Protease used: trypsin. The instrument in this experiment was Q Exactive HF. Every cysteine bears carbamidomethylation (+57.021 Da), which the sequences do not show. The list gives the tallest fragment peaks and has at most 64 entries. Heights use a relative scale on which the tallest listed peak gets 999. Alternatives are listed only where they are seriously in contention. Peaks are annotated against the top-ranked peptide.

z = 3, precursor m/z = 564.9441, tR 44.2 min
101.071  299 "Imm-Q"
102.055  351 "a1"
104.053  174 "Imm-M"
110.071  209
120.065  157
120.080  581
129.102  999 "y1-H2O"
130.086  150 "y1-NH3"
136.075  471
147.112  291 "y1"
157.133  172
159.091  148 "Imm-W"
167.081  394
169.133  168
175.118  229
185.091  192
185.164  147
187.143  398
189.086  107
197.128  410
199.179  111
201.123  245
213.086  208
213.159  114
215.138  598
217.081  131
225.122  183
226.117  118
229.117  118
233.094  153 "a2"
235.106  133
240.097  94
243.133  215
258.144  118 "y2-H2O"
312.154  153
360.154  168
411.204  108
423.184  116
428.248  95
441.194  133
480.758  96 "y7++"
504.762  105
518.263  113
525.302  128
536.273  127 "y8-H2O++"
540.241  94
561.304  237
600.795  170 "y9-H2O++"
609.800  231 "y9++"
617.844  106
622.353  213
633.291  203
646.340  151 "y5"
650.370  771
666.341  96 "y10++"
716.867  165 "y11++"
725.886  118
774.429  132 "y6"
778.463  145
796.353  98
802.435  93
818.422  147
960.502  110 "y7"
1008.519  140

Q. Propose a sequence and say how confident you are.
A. EMTLEEWKEIQEK (high)

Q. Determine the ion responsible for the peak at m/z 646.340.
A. The peak at m/z 646.340 is the ion y5, which here means the last 5 residues (EIQEK), charge 1+.

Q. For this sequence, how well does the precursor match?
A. Taking 564.9432 as the calculated m/z, the error equals +1.7 ppm.

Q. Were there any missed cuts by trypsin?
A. Missed cleavages: 1; C-terminal to K8.